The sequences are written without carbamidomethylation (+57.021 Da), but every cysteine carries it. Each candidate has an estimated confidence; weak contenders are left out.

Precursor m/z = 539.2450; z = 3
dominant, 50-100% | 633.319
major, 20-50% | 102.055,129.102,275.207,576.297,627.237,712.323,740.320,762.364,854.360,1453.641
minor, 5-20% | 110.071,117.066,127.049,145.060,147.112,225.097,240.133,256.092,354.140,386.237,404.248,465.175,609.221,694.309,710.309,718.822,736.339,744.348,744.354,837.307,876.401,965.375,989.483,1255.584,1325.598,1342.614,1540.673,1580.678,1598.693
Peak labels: 147.112 -> y1 +K, 275.207 -> y2 +K, 404.248 -> y3 +E, 576.297 -> y5 +GD, 633.319 -> y6 +G, 762.364 -> y7 +E, 876.401 -> y8 +N, 989.483 -> y9 +L, 1255.584 -> y11 +HE, 1342.614 -> y12 +S, 736.339 -> y13^2+ +E, 145.060 -> b2 +GS, 627.237 -> b6, 740.320 -> b7 +L, 854.360 -> b8 +N, 129.102 -> y1-H2O, 386.237 -> y3-H2O, 744.354 -> y7-H2O, 1325.598 -> y12-NH3, 1453.641 -> y13-H2O, 1540.673 -> y14-H2O, 127.049 -> b2-H2O, 256.092 -> b3-H2O, 609.221 -> b6-H2O, 117.066 -> a2, 712.323 -> a7, 225.097 -> int. SH, 354.140 -> int. ESH, 102.055 -> E immonium, 110.071 -> H immonium
Proposed sequence: GSESHELNEGGDEKK
Estimated confidence: 0.99
Formula: C64H102N20O29
Calculated monoisotopic mass: 1614.7122 Da
Error: +0.6 ppm
Bond coverage: 11 of 14
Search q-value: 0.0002
Order not shown by the fragments: G1-S2, H5-E6, G11-D12

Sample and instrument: The proteins had been digested by trypsin. The spectra were recorded on Orbitrap Fusion Lumos.